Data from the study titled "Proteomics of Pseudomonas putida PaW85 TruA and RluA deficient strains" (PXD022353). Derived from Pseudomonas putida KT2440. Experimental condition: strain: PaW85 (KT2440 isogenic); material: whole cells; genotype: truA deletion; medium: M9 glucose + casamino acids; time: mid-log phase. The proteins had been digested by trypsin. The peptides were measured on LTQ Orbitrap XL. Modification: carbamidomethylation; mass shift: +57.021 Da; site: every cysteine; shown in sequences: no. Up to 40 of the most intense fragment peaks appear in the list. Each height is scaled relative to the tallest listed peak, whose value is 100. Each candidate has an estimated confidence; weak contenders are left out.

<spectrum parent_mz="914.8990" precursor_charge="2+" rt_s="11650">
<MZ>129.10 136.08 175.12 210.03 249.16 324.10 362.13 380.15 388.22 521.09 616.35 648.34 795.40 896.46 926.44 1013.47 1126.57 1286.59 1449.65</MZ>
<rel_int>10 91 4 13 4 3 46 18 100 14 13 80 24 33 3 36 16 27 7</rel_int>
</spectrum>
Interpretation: DTYYCLSMFPYPSGK
Conf.: 0.99
Lower-ranked matches: none found
Molecular formula: C84H117N17O25S2; Calculated monoisotopic mass: 1827.7848 Da; Error: -0.7 ppm; Intensity explained: 85%; Cleavages seen: 8 of 14; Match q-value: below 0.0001; From protein: Leucine--tRNA ligase (leuS, Q88DN1); Species: Pseudomonas putida; Precursor neutral mass: 1827.783 Da; Residues the ladder does not order: D1-Y3, P10-Y11, P12-K15
Matched peaks: 388.22 -> y4, 648.34 -> y6, 795.40 -> y7, 926.44 -> y8, 1013.47 -> y9, 1126.57 -> y10, 1286.59 -> y11, 1449.65 -> y12, 380.15 -> b3, 129.10 -> y1-H2O, 362.13 -> b3-H2O, 324.10 -> YC internal, 136.08 -> Y immonium